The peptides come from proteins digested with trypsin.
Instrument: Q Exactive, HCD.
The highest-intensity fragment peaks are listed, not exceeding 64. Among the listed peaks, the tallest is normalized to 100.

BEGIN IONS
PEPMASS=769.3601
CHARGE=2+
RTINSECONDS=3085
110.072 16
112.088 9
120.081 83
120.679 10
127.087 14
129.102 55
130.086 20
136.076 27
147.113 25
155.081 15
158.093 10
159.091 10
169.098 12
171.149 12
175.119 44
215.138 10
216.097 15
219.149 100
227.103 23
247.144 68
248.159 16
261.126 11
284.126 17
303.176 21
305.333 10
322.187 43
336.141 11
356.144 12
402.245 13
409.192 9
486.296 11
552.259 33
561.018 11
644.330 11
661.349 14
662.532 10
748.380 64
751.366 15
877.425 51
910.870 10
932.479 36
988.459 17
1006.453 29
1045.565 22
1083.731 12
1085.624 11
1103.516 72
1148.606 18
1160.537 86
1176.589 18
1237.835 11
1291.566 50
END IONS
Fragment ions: y1 +R (175.119), y2 +Q (303.176), y3 +V (402.245), y5 +MQ (661.349), y6 +S (748.380), y7 +E (877.425), y8 +E (1006.453), y9 +P (1103.516), y9(2+) (552.259), y10 +G (1160.537), y11 +M (1291.566), b2 +VF (247.144), y1-NH3 (158.093), y5-NH3 (644.330), y8-H2O (988.459), a2 (219.149), internal-GP-CO (127.087), internal-GP (155.081), internal-PE (227.103), internal-GPE (284.126), internal-PEE (356.144), imm. R-NH3 (112.088), imm. F (120.081)
Shortlist:
1) VFMGPEESMQVQR, 0.99
Molecular formula: C65H104N18O21S2
Theoretical neutral mass: 1536.7065 Da
Precursor error: -0.5 ppm
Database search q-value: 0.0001